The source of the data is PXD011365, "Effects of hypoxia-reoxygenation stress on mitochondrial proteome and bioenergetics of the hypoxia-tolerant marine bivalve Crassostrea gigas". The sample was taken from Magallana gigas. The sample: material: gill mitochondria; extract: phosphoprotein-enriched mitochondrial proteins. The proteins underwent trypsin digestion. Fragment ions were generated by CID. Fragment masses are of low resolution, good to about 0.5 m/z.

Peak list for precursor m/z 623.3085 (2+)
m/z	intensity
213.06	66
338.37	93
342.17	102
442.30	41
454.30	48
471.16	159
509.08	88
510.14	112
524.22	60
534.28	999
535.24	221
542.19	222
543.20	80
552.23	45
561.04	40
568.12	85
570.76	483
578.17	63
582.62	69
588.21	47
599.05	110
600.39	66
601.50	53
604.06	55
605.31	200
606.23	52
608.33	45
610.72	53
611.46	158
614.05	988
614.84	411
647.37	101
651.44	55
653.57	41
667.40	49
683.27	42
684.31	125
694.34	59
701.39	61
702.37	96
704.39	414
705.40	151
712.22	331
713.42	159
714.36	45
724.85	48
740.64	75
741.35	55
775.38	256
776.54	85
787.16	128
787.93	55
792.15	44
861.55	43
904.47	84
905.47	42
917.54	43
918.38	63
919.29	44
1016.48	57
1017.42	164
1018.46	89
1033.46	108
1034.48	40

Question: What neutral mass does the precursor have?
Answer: 1244.602 Da, found by subtracting 1.00728 from the m/z and multiplying the difference by 2.

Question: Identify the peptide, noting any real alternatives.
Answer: PDEEAGIPVYR (0.99)

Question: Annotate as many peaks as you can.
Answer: y4 (534.28) | prec-18^2 (614.05) | y6 (704.39) | b7 (712.22) | y7 (775.38) | b5 (542.19) | y4 13C (535.24) | b7 13C (713.42) | b4 (471.16) | y6 13C (705.40) | a7 (684.31) | y9 (1033.46) | b3 (342.17) | y5 (647.37) | y7 13C (776.54) | y8 (904.47) | b5 13C (543.20) | b2 (213.06) | b5-18 (524.22) | b7-18 (694.34) | y9-17 (1016.48) | y8 13C (905.47) | y9 13C (1034.48)

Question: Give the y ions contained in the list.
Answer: y4, y5, y6, y7, y8 and y9.

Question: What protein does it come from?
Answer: 2-oxoisovalerate dehydrogenase subunit alpha (A0A8W8HNG8), residues 57 to 67; it is shared, with other genes numbering 1.